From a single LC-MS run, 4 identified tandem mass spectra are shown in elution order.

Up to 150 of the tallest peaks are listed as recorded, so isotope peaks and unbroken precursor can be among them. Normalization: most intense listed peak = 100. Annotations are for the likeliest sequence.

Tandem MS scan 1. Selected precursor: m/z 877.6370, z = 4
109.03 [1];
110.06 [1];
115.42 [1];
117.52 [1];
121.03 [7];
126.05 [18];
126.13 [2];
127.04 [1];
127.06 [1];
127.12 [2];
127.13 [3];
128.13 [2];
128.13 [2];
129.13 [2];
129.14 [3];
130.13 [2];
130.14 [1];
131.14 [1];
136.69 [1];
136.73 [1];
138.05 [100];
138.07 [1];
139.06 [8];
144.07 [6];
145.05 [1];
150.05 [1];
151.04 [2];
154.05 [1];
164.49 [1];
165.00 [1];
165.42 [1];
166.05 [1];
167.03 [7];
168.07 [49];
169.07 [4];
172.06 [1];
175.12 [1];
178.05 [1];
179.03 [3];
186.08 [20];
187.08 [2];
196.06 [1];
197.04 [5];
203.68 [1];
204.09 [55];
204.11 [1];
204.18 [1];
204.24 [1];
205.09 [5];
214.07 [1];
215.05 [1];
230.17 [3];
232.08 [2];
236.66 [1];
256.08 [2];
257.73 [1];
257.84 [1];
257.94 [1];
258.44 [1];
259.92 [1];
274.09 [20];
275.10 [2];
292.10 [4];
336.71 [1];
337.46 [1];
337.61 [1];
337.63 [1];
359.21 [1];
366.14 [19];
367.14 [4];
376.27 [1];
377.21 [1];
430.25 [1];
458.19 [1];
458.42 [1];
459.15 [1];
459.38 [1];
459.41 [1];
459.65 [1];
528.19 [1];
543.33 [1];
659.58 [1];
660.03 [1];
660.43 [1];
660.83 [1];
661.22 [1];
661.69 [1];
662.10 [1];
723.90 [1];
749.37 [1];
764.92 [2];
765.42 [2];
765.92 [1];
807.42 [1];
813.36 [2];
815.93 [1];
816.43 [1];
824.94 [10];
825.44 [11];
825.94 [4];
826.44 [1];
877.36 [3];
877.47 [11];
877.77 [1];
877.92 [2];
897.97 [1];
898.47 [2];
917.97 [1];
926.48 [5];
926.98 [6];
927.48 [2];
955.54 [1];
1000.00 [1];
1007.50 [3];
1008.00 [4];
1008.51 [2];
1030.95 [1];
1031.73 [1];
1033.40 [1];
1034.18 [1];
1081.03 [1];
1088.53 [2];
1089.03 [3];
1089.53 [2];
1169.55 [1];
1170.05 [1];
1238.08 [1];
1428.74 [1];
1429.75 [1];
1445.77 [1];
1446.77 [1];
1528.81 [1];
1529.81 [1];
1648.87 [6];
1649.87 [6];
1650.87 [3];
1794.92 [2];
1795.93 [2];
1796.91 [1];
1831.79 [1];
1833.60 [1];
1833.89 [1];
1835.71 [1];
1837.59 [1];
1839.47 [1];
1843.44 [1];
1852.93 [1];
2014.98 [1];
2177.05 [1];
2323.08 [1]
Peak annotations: 175.12 is y1 | 359.21 is b1 | 138.05 is oxonium HexNAc fragment | 144.07 is oxonium HexNAc fragment | 168.07 is oxonium HexNAc-2H2O | 186.08 is oxonium HexNAc-H2O | 204.09 is oxonium HexNAc | 274.09 is oxonium NeuAc-H2O | 292.10 is oxonium NeuAc | 366.14 is oxonium HexHexNAc | 824.94 is Y1++ | 897.97 is Y1+Fuc++ | 926.48 is Y2++ | 1007.50 is Y3++ | 1088.53 is Y4++ | 1648.87 is Y1 | 1794.92 is Y1+Fuc | 230.17 is whole tag | 126.13 is reporter ion | 127.12 is reporter ion | 127.13 is reporter ion | 128.13 is reporter ion | 128.13 is reporter ion | 129.13 is reporter ion | 129.14 is reporter ion | 130.13 is reporter ion | 130.14 is reporter ion | 131.14 is reporter ion | 139.06 is oxonium HexNAc fragment isotope | 169.07 is oxonium HexNAc-2H2O isotope | 187.08 is oxonium HexNAc-H2O isotope | 275.10 is oxonium NeuAc-H2O isotope | 367.14 is oxonium HexHexNAc isotope | 825.44 is Y1++ isotope | 825.94 is Y1++ 2nd isotope | 826.44 is Y1++ 3rd isotope | 898.47 is Y1+Fuc++ isotope | 926.98 is Y2++ isotope | 927.48 is Y2++ 2nd isotope | 1008.00 is Y3++ isotope | 1008.51 is Y3++ 2nd isotope | 1089.03 is Y4++ isotope | 1089.53 is Y4++ 2nd isotope | 1649.87 is Y1 isotope | 1650.87 is Y1 2nd isotope | 1795.93 is Y1+Fuc isotope
Candidate: [TMT6plex]-EALNQAVN[Glycan:HexNAc4Hex5Fuc1NeuAc1]TTR isolated at M+2 (prob. 90%)
Formula: C136[13C]4H234N23[15N]O78
Theoretical neutral mass: 3504.5186 Da

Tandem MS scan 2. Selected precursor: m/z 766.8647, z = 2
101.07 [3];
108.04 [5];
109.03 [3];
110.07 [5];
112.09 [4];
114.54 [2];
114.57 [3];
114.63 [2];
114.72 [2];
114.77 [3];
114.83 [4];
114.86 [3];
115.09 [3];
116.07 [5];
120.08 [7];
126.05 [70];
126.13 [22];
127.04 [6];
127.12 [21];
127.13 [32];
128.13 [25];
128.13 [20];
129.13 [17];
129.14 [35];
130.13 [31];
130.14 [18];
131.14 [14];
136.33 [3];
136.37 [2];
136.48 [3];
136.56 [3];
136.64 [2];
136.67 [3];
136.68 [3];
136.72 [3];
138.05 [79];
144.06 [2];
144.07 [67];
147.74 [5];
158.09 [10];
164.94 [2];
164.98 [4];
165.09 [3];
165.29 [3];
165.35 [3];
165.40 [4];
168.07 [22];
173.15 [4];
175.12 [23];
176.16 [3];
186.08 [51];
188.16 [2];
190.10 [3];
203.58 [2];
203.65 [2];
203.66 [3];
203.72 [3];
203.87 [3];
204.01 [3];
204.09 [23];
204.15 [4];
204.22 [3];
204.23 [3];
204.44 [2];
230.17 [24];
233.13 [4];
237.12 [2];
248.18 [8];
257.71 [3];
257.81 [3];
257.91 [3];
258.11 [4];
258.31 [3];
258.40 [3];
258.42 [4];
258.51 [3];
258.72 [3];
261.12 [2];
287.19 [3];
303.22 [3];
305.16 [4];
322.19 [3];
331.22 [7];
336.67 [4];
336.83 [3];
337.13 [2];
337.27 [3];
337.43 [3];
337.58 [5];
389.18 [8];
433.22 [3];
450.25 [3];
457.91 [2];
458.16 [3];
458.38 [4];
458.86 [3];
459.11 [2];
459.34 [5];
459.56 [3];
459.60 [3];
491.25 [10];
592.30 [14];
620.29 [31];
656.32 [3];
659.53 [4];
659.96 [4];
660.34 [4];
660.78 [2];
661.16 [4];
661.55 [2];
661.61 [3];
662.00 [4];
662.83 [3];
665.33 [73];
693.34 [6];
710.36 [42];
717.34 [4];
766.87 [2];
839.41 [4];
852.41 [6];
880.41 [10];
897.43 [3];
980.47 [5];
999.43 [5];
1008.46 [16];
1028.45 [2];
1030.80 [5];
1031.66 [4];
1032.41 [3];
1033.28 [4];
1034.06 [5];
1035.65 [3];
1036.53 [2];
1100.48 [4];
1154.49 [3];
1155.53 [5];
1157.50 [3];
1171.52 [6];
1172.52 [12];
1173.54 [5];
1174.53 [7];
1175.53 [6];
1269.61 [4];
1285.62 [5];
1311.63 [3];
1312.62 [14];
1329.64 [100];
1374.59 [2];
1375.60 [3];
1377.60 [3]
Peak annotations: 175.12 is y1 | 322.19 is y2 | 450.25 is y3 | 710.36 is y5 | 839.41 is y6 | 999.43 is y7 | 331.22 is b1 | 491.25 is b2 | 620.29 is b3 | 717.34 is b4 | 880.41 is b5 | 1008.46 is b6 | 1155.53 is b7 | 158.09 is y1-NH3 | 305.16 is y2-NH3 | 693.34 is y5-NH3 | 303.22 is a1 | 592.30 is a3 | 852.41 is a5 | 980.47 is a6 | 138.05 is oxonium HexNAc fragment | 144.07 is oxonium HexNAc fragment | 168.07 is oxonium HexNAc-2H2O | 186.08 is oxonium HexNAc-H2O | 204.09 is oxonium HexNAc | 665.33 is Y0++ | 1329.64 is Y0 | 766.87 is precursor++ | 233.13 is internal-PY-CO | 261.12 is internal-PY | 389.18 is internal-PYQ | 101.07 is imm Q | 112.09 is imm R-NH3 | 120.08 is imm F | 230.17 is whole tag | 126.13 is reporter ion | 127.12 is reporter ion | 127.13 is reporter ion | 128.13 is reporter ion | 128.13 is reporter ion | 129.13 is reporter ion | 129.14 is reporter ion | 130.13 is reporter ion | 130.14 is reporter ion | 131.14 is reporter ion
Candidate: [TMT6plex]-T[Glycan:O-HexNAc1]C[Carbamidomethyl]EPYQFR (prob. 90%)
Formula: C64[13C]4H102N15[15N]O22S
Theoretical neutral mass: 1531.7180 Da
Protein match: Prolow-density lipoprotein receptor-related protein 1 (Lrp1, Q91ZX7)

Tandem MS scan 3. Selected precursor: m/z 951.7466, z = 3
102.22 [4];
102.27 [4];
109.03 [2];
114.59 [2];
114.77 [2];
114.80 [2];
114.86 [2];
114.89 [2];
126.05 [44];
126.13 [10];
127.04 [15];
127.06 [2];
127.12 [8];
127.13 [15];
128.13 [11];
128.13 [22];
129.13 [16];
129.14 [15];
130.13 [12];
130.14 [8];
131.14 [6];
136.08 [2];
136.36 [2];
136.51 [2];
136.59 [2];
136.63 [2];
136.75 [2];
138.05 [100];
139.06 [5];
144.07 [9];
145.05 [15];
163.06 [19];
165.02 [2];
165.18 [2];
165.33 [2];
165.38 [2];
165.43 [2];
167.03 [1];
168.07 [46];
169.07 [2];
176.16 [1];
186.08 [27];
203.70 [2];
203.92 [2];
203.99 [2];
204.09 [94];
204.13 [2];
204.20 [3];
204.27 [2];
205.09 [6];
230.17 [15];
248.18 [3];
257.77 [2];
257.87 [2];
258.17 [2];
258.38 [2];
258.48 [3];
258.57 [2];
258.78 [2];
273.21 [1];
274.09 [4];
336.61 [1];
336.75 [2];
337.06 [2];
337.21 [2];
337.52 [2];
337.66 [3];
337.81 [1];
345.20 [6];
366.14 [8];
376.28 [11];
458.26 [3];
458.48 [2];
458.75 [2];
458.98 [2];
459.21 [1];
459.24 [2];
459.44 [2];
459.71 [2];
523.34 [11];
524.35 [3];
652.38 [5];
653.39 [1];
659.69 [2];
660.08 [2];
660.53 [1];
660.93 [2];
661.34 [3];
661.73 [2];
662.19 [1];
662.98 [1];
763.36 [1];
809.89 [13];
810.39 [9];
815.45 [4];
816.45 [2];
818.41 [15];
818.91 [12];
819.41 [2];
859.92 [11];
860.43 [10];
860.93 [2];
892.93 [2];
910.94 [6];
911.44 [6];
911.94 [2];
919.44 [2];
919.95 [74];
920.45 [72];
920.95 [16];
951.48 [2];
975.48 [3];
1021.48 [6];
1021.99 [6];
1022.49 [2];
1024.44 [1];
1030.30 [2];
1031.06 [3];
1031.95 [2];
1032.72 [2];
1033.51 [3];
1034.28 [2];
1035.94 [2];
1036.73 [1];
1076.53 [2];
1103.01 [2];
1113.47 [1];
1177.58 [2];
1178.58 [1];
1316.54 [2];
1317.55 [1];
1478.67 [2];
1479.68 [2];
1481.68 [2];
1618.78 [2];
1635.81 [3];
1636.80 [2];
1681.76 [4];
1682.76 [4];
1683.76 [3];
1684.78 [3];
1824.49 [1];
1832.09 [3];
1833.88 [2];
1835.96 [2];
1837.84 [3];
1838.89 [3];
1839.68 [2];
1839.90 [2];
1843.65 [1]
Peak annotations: 376.28 is y1 | 523.34 is y2 | 652.38 is y3 | 815.45 is y4 | 975.48 is y5 | 1076.53 is y6 | 1177.58 is y7 | 345.20 is b1 | 459.24 is b2 | 661.34 is b4 | 138.05 is oxonium HexNAc fragment | 144.07 is oxonium HexNAc fragment | 168.07 is oxonium HexNAc-2H2O | 186.08 is oxonium HexNAc-H2O | 204.09 is oxonium HexNAc | 366.14 is oxonium HexHexNAc | 818.41 is Y0++ | 919.95 is Y1++ | 1021.48 is Y2++ | 1635.81 is Y0 | 1838.89 is Y1 | 136.08 is imm Y | 230.17 is whole tag | 126.13 is reporter ion | 127.12 is reporter ion | 127.13 is reporter ion | 128.13 is reporter ion | 128.13 is reporter ion | 129.13 is reporter ion | 129.14 is reporter ion | 130.13 is reporter ion | 130.14 is reporter ion | 131.14 is reporter ion | 139.06 is oxonium HexNAc fragment isotope | 169.07 is oxonium HexNAc-2H2O isotope | 524.35 is y2 isotope | 653.39 is y3 isotope | 816.45 is y4 isotope | 818.91 is Y0++ isotope | 819.41 is Y0++ 2nd isotope | 920.45 is Y1++ isotope | 920.95 is Y1++ 2nd isotope | 1021.99 is Y2++ isotope | 1022.49 is Y2++ 2nd isotope | 1178.58 is y7 isotope | 1839.90 is Y1 isotope
Candidate: [TMT6plex]-DN[Glycan:HexNAc2Hex5]TTC[Carbamidomethyl]YEFK[TMT6plex] isolated at M+1 (prob. 90%)
Formula: C112[13C]8H188N16[15N]2O58S
Theoretical neutral mass: 2851.2245 Da
Protein match: Prolow-density lipoprotein receptor-related protein 1 (Lrp1, Q91ZX7)

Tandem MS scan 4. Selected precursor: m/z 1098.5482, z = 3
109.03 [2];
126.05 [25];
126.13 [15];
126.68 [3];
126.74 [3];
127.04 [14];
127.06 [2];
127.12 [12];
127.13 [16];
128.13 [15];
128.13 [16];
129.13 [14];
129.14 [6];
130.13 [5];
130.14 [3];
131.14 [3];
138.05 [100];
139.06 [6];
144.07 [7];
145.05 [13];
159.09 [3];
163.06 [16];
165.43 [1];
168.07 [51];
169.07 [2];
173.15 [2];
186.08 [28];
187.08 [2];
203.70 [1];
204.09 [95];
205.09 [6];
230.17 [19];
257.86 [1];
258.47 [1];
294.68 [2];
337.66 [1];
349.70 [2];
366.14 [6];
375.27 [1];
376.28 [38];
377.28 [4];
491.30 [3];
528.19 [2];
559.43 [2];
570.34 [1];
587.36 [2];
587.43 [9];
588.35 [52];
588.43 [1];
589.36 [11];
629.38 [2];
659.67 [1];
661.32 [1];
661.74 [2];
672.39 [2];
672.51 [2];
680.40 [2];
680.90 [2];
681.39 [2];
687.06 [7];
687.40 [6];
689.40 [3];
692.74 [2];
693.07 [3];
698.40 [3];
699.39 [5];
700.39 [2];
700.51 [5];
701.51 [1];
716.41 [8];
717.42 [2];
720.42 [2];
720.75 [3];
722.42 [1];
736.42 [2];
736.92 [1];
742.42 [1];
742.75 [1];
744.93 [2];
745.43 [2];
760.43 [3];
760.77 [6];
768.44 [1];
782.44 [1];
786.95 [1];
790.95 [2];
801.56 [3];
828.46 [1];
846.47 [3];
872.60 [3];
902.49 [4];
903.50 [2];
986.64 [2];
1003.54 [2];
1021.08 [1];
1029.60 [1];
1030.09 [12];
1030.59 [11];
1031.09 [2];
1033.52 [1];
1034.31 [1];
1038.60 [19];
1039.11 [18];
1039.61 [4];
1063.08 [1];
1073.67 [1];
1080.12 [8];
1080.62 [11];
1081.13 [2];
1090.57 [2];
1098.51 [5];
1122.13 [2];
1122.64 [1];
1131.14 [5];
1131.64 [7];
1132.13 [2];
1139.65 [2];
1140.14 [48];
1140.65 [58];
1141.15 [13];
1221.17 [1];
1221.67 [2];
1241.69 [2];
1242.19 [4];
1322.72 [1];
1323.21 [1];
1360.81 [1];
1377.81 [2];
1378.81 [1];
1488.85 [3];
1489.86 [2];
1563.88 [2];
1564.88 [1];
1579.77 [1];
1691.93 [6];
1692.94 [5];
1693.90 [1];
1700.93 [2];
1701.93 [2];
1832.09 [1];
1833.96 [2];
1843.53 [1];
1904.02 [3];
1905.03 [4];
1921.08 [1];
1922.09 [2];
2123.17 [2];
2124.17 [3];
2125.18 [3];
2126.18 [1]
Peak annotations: 376.28 is y1 | 491.30 is y2 | 588.35 is y3 | 294.68 is y3++ | 716.41 is y4 | 902.49 is y5 | 1003.54 is y6 | 1090.57 is y7 | 587.43 is b1 | 700.51 is b2 | 801.56 is b3 | 872.60 is b4 | 986.64 is b5 | 1073.67 is b6 | 1360.81 is b8 | 680.90 is b8++ | 1488.85 is b9 | 744.93 is b9++ | 1700.93 is b11 | 570.34 is y3-H2O | 698.40 is y4-H2O | 699.39 is y4-NH3 | 349.70 is y4-H2O++ | 672.39 is b8-NH3++ | 736.42 is b9-NH3++ | 559.43 is a1 | 672.51 is a2 | 138.05 is oxonium HexNAc fragment | 144.07 is oxonium HexNAc fragment | 168.07 is oxonium HexNAc-2H2O | 186.08 is oxonium HexNAc-H2O | 204.09 is oxonium HexNAc | 366.14 is oxonium HexHexNAc | 528.19 is oxonium Hex2HexNAc | 692.74 is Y0+++ | 760.43 is Y1+++ | 1038.60 is Y0++ | 1140.14 is Y1++ | 1241.69 is Y2++ | 1322.72 is Y3++ | 159.09 is imm W | 230.17 is whole tag | 126.13 is reporter ion | 127.12 is reporter ion | 127.13 is reporter ion | 128.13 is reporter ion | 128.13 is reporter ion | 129.13 is reporter ion | 129.14 is reporter ion | 130.13 is reporter ion | 130.14 is reporter ion | 131.14 is reporter ion | 139.06 is oxonium HexNAc fragment isotope | 169.07 is oxonium HexNAc-2H2O isotope | 187.08 is oxonium HexNAc-H2O isotope | 205.09 is oxonium HexNAc isotope | 377.28 is y1 isotope | 588.43 is b1 isotope | 589.36 is y3 isotope | 693.07 is Y0+++ isotope | 700.39 is y4-NH3 isotope | 701.51 is b2 isotope | 717.42 is y4 isotope | 736.92 is b9-NH3++ isotope | 745.43 is b9++ isotope | 760.77 is Y1+++ isotope | 903.50 is y5 isotope | 1039.11 is Y0++ isotope | 1039.61 is Y0++ 2nd isotope | 1140.65 is Y1++ isotope | 1141.15 is Y1++ 2nd isotope | 1242.19 is Y2++ isotope | 1323.21 is Y3++ isotope | 1489.86 is b9 isotope | 1701.93 is b11 isotope
Candidate: [TMT6plex]-K[TMT6plex]ITAN[Glycan:HexNAc2Hex5]STWQPDK[TMT6plex] isolated at M+1 (prob. 90%)
Formula: C131[13C]12H233N22[15N]3O61
Theoretical neutral mass: 3291.6212 Da
Protein match: Complement C1s-1 subcomponent (C1s1, E9Q6C2)

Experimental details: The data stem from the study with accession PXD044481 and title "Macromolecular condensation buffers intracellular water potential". Sample from Mus musculus. Digestion enzyme: trypsin. Fragmentation was carried out by HCD, with Q Exactive as the instrument.